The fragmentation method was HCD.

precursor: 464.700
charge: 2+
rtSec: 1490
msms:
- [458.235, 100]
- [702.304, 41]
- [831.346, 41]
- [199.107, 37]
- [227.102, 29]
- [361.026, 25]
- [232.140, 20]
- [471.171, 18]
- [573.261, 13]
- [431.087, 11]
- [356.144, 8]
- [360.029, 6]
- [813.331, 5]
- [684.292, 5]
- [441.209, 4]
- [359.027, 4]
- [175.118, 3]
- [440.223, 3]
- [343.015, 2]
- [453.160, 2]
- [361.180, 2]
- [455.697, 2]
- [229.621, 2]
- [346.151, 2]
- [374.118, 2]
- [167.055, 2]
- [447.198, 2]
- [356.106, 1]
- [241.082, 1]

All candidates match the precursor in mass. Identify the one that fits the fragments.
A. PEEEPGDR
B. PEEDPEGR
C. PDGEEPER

B fits best. Ion matches (b and y): 6 for A, 11 for B and 2 for C.

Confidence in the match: fairly high, 90%
Marked peaks: y1 (175.12), a2 (199.11), b2 (227.10), y4++ (229.62), y2 (232.14), int(EED-H2O) (356.11), b3 (356.14), y3 (361.18), int(EED) (374.12), y4-H2O (440.22), y4-NH3 (441.21), b4-H2O (453.16), prec-H2O++ (455.70), y4 (458.24), b4 (471.17), y5 (573.26), y6-H2O (684.29), y6 (702.30), y7-H2O (813.33), y7 (831.35)